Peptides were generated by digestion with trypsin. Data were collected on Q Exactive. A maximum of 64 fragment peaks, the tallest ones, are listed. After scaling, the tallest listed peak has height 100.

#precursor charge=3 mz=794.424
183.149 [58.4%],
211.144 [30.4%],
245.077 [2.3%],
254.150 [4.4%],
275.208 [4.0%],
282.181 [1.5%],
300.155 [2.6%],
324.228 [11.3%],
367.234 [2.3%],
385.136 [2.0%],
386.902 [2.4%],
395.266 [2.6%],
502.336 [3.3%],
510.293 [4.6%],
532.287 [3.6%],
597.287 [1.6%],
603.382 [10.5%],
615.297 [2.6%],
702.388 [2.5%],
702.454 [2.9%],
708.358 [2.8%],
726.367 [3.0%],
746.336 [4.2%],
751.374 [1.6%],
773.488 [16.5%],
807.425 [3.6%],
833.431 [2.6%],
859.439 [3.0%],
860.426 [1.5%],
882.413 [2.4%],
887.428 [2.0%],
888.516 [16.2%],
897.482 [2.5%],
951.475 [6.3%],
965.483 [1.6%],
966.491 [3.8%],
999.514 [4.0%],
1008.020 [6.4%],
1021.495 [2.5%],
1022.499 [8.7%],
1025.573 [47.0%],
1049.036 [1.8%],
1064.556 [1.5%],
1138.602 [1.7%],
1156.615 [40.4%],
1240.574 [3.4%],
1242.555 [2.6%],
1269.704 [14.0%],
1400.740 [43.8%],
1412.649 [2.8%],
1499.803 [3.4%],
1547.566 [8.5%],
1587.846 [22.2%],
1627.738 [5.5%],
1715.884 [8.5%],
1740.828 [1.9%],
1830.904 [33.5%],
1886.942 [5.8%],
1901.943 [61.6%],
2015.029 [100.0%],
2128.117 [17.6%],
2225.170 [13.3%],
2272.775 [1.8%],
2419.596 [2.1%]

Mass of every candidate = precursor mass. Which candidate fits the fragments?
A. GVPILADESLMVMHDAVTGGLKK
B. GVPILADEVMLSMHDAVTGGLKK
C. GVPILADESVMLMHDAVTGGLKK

C fits best. b and y ions matched to peaks: 20 for A, 20 for B and 22 for C.

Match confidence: confident
Identified fragments: int PI-CO (183.149) | int PI (211.144) | int DE (245.077) | b3 (254.150) | y2 (275.208) | int LAD (300.155) | int PIL (324.228) | b4 (367.234) | int PILA (395.266) | y5 (502.336) | int PILAD (510.293) | y6 (603.382) | y7 (702.454) | y8 (773.488) | y9 (888.516) | y18 2+ (951.475) | y19-NH3 2+ (999.514) | y19 2+ (1008.020) | y10 (1025.573) | y20 2+ (1064.556) | y11-H2O (1138.602) | y11 (1156.615) | y12 (1269.704) | y13 (1400.740) | y14 (1499.803) | y16 (1715.884) | y17 (1830.904) | y18 (1901.943) | y19 (2015.029) | y20 (2128.117) | y21 (2225.170)